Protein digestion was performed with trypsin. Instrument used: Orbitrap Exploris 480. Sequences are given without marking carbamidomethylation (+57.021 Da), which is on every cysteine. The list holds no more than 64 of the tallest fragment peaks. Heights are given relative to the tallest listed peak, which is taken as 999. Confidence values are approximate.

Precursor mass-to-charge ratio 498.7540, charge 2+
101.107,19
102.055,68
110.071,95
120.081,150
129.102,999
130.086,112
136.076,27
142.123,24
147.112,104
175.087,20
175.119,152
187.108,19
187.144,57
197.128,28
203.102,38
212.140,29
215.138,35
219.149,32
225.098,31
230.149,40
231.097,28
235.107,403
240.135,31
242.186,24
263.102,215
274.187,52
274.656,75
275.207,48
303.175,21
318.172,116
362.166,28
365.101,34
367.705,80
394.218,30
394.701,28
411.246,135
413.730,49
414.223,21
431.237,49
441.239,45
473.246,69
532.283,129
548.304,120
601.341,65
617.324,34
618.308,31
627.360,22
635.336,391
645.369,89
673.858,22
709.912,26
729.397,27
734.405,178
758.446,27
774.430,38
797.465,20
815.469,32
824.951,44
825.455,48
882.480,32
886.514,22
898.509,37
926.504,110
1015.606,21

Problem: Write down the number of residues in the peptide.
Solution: Length: 8 residues.

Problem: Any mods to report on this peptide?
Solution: Modifications to report: none.

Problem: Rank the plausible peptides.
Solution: DFVSHHVR
Chance of being right: 0.99

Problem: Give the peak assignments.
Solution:
y1: 175.119
y2: 274.187
y3: 411.246
y4: 548.304
y4^2: 274.656
y5: 635.336
y5^2: 318.172
y6: 734.405
y6^2: 367.705
y7^2: 441.239
b2: 263.102
y3-17: 394.218
y5-18: 617.324
y5-17: 618.308
a2: 235.107
int. VS: 187.108
int. SH: 225.098
H immonium: 110.071
F immonium: 120.081

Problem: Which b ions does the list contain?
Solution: b2.

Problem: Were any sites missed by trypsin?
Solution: It has none.